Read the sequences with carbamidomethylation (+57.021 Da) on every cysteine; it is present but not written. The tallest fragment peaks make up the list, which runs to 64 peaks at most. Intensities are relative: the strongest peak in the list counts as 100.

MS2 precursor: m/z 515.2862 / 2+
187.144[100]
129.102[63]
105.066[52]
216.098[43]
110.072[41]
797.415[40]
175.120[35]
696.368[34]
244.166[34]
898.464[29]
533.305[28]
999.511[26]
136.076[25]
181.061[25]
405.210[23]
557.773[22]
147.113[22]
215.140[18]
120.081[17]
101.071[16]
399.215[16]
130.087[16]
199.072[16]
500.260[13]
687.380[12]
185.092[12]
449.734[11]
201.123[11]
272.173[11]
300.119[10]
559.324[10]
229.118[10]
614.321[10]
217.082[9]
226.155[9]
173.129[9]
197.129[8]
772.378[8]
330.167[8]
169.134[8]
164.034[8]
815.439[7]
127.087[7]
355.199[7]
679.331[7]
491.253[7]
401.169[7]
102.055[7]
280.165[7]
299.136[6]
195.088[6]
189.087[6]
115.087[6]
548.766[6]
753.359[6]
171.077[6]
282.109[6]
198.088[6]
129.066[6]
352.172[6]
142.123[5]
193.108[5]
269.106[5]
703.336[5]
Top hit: LTQQAELAR (50%); or TLTANREPK (5%)
Another sequence also explains some of the peaks.
Explained peaks (top candidate): {"y1": 175.120, "y5": 559.324, "y5++": 280.165, "y6": 687.380, "y7": 815.439, "b2": 215.140, "y7-H2O++": 399.215, "b2-H2O": 197.129, "a2": 187.144, "imm Q": 101.071, "imm E": 102.055}

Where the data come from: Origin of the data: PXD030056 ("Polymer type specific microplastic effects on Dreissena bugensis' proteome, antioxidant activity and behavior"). Sample: Dreissena rostriformis bugensis. Sample details: material: digestive gland. The proteins were cleaved with trypsin. The experiment used Q Exactive HF-X as its mass spectrometer.